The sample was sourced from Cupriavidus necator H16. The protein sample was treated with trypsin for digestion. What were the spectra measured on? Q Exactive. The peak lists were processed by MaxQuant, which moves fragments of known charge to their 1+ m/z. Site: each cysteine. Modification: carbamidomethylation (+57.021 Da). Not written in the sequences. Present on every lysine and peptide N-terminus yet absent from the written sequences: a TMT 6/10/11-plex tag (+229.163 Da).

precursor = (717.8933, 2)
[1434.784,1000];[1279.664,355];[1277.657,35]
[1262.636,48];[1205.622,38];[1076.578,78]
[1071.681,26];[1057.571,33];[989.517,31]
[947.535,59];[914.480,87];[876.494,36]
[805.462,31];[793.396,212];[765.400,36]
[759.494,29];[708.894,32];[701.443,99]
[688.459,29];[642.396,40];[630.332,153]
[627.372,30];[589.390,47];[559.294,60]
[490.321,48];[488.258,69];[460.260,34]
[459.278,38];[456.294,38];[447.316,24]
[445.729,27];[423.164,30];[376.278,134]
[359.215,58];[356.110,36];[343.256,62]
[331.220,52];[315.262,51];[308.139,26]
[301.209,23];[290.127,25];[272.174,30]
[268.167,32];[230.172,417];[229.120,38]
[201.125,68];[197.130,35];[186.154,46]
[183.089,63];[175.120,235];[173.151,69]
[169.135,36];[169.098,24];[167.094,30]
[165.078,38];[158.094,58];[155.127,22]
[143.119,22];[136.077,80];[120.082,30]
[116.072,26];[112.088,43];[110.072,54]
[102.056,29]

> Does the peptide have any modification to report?
No, none to report.

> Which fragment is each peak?
* 175.120 = y1 +R
* 642.396 = y6
* 805.462 = y7 +Y
* 876.494 = y8 +A
* 947.535 = y9 +A
* 1076.578 = y10 +E
* 359.215 = b1 +E
* 488.258 = b2 +E
* 559.294 = b3 +A
* 630.332 = b4 +A
* 793.396 = b5 +Y
* 989.517 = b7 +PV
* 158.094 = y1-17
* 331.220 = a1
* 460.260 = a2
* 765.400 = a5
* 708.894 = precursor-18(2+)
* 1434.784 = precursor
* 268.167 = internal PVA
* 102.056 = E immonium
* 112.088 = R-17 immonium
* 136.077 = Y immonium
* 230.172 = intact tag

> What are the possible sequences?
{"EEAAYPVASLR": "near certain, 99%"}

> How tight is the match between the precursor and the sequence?
From the calculated m/z, 717.8931, an error of +0.2 ppm follows.

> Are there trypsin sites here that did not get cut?
None.

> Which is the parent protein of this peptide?
Glycine dehydrogenase (decarboxylating) (gcvP, Q0K5P3), residues 933 to 943.